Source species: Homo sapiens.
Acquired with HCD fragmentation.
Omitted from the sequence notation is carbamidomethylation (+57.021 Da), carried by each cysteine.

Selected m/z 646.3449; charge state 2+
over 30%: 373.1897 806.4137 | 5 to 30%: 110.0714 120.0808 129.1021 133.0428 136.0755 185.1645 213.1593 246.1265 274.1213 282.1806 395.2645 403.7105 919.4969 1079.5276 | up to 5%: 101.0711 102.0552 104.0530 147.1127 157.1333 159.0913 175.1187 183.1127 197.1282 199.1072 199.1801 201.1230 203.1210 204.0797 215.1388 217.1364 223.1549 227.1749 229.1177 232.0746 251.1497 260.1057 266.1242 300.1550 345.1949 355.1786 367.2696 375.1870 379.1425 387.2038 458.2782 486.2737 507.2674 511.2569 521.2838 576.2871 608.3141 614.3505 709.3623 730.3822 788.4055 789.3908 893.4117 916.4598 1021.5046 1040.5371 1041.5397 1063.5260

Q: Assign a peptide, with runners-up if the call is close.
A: LVCIPTSFQAR (prob. 0.99)

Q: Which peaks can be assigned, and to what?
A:
101.07	imm Q
120.08	imm F
133.04	imm C(cam)
175.12	y1
185.16	a2
199.11	int. PT
213.16	b2
246.13	int. CI-CO
260.11	int. VC
274.12	int. CI
345.19	a3
373.19	b3
403.71	y7^2
458.28	a4
486.27	b4
521.28	y4
608.31	y5
709.36	y6
788.41	y7-H2O
789.39	y7-NH3
806.41	y7
919.50	y8
1079.53	y9